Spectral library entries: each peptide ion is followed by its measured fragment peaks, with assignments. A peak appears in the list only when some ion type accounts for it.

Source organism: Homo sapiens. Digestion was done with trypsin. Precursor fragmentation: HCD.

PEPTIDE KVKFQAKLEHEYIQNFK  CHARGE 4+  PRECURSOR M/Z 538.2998
110.07 8 immonium H
120.08 100 immonium F
129.10 80 y1-H2O
130.09 12 y1-NH3
136.08 26 immonium Y
147.11 13 y1
228.17 9 b2
294.18 11 y2
408.22 18 y3
446.92 13 b11^3+
501.28 7 b12^3+
518.27 9 y4-H2O
519.26 20 y4-NH3
534.04 38 precursor-NH3^4+
534.29 48 precursor-NH3^4+ 13C
534.54 43 precursor-NH3^4+ 13C2
536.28 25 y4
596.85 7 b10-NH3^2+
605.36 14 b10^2+
641.67 16 y15^3+
642.01 23 y15^3+ 13C
649.37 34 y5
661.36 11 b11-NH3^2+
669.88 10 b11^2+
674.70 15 y16^3+
675.03 22 y16^3+ 13C
724.88 8 y11^2+
742.90 7 b12-NH3^2+
751.41 7 b12^2+
751.91 8 b12^2+ 13C
760.40 7 y12^2+
807.95 6 b13^2+
812.43 36 y6
815.92 6 y13-NH3^2+
897.96 18 y14^2+
941.47 14 y7
Confidence: very high